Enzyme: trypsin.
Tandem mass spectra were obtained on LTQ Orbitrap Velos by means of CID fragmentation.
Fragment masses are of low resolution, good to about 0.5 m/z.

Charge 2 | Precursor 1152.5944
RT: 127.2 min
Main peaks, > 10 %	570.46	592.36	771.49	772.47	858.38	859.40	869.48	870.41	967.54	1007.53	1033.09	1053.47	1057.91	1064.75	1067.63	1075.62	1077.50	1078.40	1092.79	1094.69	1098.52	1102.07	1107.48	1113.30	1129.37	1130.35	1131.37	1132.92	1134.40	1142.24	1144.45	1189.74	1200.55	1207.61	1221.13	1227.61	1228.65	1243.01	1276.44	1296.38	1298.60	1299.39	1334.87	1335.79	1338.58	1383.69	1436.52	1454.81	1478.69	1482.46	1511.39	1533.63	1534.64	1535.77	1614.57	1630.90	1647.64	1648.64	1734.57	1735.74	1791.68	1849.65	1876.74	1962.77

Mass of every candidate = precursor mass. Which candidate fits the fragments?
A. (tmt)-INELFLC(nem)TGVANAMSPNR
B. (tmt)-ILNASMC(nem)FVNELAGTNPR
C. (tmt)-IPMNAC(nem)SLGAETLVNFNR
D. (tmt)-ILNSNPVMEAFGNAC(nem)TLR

D, namely (tmt)-ILNSNPVMEAFGNAC(nem)TLR. The matched b and y ions number 0 for A, 3 for B, 0 for C and 12 for D.

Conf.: 0.99
Peaks accounted for: 570.46 (b3); 771.49 (b5); 772.47 (b5 iso1); 859.40 (y7); 967.54 (b7); 1077.50 (y9); 1078.40 (y9 iso1); 1098.52 (b8); 1144.45 (precursor-NH3²⁺); 1227.61 (b9); 1228.65 (b9 iso1); 1298.60 (b10); 1436.52 (y12); 1533.63 (y13); 1647.64 (y14)